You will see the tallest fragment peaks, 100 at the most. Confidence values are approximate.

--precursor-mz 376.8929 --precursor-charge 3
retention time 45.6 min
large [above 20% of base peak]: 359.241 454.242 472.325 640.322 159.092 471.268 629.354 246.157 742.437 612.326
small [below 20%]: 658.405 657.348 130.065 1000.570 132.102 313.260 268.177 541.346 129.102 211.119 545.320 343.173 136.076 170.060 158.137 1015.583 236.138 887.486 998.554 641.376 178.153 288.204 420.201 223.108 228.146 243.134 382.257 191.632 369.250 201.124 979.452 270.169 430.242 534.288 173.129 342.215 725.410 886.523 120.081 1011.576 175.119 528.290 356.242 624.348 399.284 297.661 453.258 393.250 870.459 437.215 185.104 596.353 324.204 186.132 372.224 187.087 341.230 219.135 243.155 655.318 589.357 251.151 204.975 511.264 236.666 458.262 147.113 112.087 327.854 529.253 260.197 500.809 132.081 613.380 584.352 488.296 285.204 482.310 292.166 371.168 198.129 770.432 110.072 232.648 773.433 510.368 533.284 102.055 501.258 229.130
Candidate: KRADWLARL [99%]
PTMs: none; Elemental formula: C51H85N17O12; Calculated monoisotopic mass: 1127.6564 Da; Error: +0.5 ppm; From protein: Dehydrodolichyl diphosphate synthase complex subunit DHDDS (DHDDS, Q86SQ9)
Fragment assignments:
112.087	immonium R-NH3
132.102	y1
159.092	immonium W
228.146	RA internal
236.138	b4++
236.666	y4++
268.177	b2-NH3
285.204	b2
288.204	y2
341.230	y3-H2O
342.215	y3-NH3
343.173	RAD internal
356.242	b3
359.241	y3
453.258	b4-H2O
454.242	b4-NH3
471.268	b4
472.325	y4
529.253	RADW internal
629.354	a5
640.322	b5-NH3
641.376	y5-NH3
657.348	b5
658.405	y5
742.437	a6
770.432	b6
773.433	y6
1000.570	y8

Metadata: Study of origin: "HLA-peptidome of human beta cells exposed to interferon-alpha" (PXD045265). Derived from Homo sapiens. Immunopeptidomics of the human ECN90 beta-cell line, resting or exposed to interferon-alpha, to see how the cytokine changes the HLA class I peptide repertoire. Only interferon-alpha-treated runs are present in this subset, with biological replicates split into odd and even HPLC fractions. These are peptides measured without any protease digest. Note that the instrument was Q Exactive HF.